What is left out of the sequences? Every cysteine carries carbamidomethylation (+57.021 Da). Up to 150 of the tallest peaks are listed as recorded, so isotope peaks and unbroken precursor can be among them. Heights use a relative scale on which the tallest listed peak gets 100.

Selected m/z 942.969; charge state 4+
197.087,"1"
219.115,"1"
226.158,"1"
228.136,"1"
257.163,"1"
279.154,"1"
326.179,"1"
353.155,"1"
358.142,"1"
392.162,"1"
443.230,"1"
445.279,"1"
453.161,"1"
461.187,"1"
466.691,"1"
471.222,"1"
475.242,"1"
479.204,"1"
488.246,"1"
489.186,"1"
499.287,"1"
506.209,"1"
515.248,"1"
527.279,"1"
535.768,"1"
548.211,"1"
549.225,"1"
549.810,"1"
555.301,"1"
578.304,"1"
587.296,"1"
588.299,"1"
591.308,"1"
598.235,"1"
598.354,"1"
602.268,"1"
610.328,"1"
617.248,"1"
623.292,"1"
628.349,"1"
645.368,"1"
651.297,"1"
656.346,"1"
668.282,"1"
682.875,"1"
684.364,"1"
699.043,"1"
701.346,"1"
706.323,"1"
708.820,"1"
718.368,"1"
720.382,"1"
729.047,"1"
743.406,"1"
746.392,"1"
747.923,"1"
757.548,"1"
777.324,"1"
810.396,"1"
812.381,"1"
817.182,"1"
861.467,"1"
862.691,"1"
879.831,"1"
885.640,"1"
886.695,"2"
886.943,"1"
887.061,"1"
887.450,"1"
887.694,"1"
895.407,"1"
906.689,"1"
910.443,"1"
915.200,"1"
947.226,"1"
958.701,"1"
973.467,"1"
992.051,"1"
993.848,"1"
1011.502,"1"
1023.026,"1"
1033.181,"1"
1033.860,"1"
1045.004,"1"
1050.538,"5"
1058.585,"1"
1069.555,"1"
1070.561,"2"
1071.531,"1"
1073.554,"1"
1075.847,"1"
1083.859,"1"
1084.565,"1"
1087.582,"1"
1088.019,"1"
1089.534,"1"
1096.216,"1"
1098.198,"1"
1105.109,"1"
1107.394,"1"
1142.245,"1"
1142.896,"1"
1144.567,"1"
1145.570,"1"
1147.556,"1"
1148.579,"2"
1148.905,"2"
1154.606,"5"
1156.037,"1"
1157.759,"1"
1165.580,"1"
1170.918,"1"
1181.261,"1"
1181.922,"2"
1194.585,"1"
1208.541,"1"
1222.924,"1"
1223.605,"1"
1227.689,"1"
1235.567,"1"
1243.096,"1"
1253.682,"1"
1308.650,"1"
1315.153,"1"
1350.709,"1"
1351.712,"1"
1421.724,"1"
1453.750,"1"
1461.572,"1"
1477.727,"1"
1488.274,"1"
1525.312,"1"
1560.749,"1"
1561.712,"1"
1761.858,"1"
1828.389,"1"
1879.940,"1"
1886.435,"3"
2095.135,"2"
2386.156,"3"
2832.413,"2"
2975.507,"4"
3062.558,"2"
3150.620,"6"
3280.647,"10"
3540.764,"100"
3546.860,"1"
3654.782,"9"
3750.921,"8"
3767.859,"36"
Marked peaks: 226.158 PK internal | 257.163 y_2-H2O | 279.154 y_5-NH3++ | 445.279 y_4 | 471.222 b_4-H2O | 499.287 KEQI internal | 515.248 EKEQ internal | 602.268 b_5-H2O | 651.297 b_11++ | 699.043 y_18+++ | 747.923 y_13++ | 777.324 b_7-NH3 | 1050.538 y_27+++ | 1148.579 y_29+++ | 1148.905 y_29+++ isotope | 1154.606 y_10 | 1165.580 b_30+++ | 1253.682 y_11 | 1350.709 y_23-H2O++ | 1488.274 y_25++ | 1761.858 y_30-H2O++ | 1828.389 y_31++ | 2095.135 y_18 | 2975.507 y_25 | 3062.558 y_26 | 3280.647 y_28 | 3540.764 y_30
Peptide: IN[Deamidated]PYMSSPCHIEMILTEKEQIVPKPEEEVAQK
Certainty: low
Alternative assignments: INPYMSSPCHIEMILTEKEQIVPKPEEEVAQK via the M+1 peak, very low
The extra dalton could be deamidation or an isotope peak.
Protein: Large ribosomal subunit protein uL22 (RPL17, P18621)
Protein positions: 136-167
Protein's organism: Homo sapiens

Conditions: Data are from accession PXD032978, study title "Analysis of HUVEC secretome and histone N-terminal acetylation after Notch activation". The specimen is from Homo sapiens. The study asks how stimulation of Notch signalling changes the secretome and histone N-terminal acetylation of human umbilical vein endothelial cells. Cells were lentivirally transduced with a Notch intracellular domain overexpression construct or an empty-vector control. Conditioned medium (n=6) and histone-enriched fractions (n=2, analytical triplicates) were analysed by shotgun proteomics. Recorded for this sample: strain: HUVEC; method: timsTOF Pro DDA-PASEF positive mode, C18 nanoLC. enzyme=trypsin.